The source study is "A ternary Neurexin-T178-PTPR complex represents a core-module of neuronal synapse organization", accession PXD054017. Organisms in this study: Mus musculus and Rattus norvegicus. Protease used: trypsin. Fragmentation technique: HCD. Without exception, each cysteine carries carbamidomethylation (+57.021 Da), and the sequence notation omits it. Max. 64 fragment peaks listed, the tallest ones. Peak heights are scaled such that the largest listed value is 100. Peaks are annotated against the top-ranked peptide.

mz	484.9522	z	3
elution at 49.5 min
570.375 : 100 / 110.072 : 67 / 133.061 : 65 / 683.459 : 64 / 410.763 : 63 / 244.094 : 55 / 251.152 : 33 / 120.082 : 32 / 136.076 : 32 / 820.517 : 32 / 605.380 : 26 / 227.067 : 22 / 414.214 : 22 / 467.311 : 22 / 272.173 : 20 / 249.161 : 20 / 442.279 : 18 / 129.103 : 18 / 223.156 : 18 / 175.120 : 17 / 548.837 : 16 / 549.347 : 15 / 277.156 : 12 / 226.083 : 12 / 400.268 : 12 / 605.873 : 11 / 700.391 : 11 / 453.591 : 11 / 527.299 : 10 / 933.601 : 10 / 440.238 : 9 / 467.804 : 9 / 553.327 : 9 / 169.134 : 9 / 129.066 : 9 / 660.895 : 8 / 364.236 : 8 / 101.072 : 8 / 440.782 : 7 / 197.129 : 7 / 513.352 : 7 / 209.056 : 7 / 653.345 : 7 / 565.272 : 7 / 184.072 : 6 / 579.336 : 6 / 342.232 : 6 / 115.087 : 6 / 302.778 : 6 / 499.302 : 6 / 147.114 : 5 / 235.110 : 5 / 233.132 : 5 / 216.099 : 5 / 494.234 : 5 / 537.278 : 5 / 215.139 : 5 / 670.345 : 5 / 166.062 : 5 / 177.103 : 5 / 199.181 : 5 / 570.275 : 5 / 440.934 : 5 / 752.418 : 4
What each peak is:
* 570.38 = y5+
* 110.07 = Imm-H
* 683.46 = y6+
* 410.76 = y7++
* 244.09 = b2+
* 251.15 = int(LH)
* 136.08 = Imm-Y
* 820.52 = y7+
* 605.38 = y10++
* 227.07 = b2-NH3+
* 414.21 = int(YLH)
* 272.17 = y2+
* 249.16 = int(LY-CO)
* 223.16 = int(LH-CO)
* 175.12 = y1+
* 548.84 = y9++
* 277.16 = int(LY)
* 226.08 = b2-H2O+
* 400.27 = y3+
* 527.30 = int(LYLH)
* 933.60 = y8+
* 660.90 = y11-NH3++
* 364.24 = int(LHI)
* 101.07 = Imm-Q
* 513.35 = y4+
* 342.23 = y6++
* 216.10 = a2+
Proposed sequence: DQLYLHIGLKPR 99%
Chemical formula: C67H109N19O17 | Error: +6.8 ppm | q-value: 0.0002 | Neutral mass: 1451.835 Da | Order not shown by the fragments: D1-Q2